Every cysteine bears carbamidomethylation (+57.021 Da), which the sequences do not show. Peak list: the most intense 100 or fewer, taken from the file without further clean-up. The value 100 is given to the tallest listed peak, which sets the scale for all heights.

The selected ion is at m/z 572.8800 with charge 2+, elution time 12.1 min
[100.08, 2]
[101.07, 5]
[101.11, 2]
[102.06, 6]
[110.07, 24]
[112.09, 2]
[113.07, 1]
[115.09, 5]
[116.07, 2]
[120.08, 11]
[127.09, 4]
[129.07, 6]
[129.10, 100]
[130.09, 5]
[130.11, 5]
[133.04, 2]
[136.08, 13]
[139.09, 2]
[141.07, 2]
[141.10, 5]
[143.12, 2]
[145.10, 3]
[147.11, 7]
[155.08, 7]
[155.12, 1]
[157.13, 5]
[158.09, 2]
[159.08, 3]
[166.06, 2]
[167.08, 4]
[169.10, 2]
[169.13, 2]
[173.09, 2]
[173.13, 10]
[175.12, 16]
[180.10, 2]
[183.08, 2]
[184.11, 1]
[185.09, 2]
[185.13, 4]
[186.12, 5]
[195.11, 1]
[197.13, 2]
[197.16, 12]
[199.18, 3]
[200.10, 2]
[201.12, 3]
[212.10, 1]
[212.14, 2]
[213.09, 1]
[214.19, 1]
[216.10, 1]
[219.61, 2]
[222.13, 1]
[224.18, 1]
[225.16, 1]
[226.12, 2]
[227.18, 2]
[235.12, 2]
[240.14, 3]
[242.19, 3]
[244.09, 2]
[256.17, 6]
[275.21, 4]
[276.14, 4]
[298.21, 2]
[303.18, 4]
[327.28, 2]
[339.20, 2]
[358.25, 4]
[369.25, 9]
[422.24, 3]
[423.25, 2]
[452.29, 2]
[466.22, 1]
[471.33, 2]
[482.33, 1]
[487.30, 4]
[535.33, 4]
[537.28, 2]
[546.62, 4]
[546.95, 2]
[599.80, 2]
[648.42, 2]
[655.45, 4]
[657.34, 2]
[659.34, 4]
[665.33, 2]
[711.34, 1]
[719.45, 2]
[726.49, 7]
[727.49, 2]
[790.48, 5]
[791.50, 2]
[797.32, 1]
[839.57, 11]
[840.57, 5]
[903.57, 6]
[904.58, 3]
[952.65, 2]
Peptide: KILAAIIM[+15.9949]KK (prob. 90%)
Calculated monoisotopic mass: 1143.7413 Da | Precursor error: +3.6 ppm | Intensity explained: 42% | Backbone bonds with an ion: 8 of 9 | Protein: Double-stranded RNA-specific adenosine deaminase (ADAR, P55265) | Organism: Homo sapiens | Observed mass: 1143.745 Da | Order not shown by the fragments: K1-I2
What each peak is:
* 129.10 = y1-H2O
* 839.57 = y8-CH4SO
* 726.49 = y7-CH4SO
* 147.11 = y1
* 903.57 = y8
* 790.48 = y7
* 130.09 = y1-NH3
* 840.57 = y8-CH4SO iso1
* 130.11 = y1-H2O iso1
* 358.25 = y3-CH4SO
* 275.21 = y2
* 655.45 = y6-CH4SO
* 535.33 = y4
* 422.24 = y3
* 242.19 = b2
* 471.33 = y4-CH4SO
* 719.45 = y6
* 101.11 = a1
* 952.65 = y9-CH4SO
* 727.49 = y7-CH4SO iso1
* 452.29 = y8++
* 423.25 = y3 iso1
* 648.42 = y5
* 327.28 = a3
* 224.18 = b2-H2O
* 214.19 = a2
* 225.16 = b2-NH3

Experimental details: The analysed material came from Homo sapiens. Conditions of this sample: material: fibroblast cells; treatment: interleukin 1-beta; extract: nuclear protein fraction; method: data-dependent LC-MS/MS, Q Exactive, label-free. Digest: trypsin. Fragmentation method: HCD.